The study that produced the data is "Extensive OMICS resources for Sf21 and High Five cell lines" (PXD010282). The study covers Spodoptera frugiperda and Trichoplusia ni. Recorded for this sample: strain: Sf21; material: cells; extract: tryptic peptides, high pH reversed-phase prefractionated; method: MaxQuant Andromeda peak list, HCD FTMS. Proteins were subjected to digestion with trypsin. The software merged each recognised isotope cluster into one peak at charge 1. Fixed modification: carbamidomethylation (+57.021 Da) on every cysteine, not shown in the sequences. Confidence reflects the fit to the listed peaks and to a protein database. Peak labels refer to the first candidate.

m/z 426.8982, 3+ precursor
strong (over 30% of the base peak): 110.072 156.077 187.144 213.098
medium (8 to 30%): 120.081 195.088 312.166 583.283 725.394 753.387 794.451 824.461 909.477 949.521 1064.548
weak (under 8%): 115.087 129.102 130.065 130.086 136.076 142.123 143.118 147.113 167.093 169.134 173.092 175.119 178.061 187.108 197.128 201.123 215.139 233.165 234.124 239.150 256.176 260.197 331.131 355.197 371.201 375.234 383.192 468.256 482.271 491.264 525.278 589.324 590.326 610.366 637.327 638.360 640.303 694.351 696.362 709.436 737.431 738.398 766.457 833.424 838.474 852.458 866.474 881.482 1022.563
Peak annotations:
- y1 +H, 156.077
- y2 +G, 213.098
- y3 +V, 312.166
- y5 +GI, 482.271
- y7 +PD, 694.351
- y9 +VR, 949.521
- y10 +D, 1064.548
- y11++ +L, 589.324
- b2 +TL, 215.139
- y2-H2O, 195.088
- y8-NH3, 833.424
- b2-H2O, 197.128
- a2, 187.144
- internal-VR, 256.176
- internal-DVR, 371.201
- internal-PDGI, 383.192
- internal-DVRP, 468.256
- immonium H, 110.072
Candidate peptides: {"TLDVRPDGIVGH": "firm"}
Chemical formula: C55H91N17O18
Calculated mass: 1277.6728 Da
Cleavages seen: 8 of 11
Specificity: one end was not made by the enzyme
Stretches of unproven order: V4-R5, P6-D7, G8-I9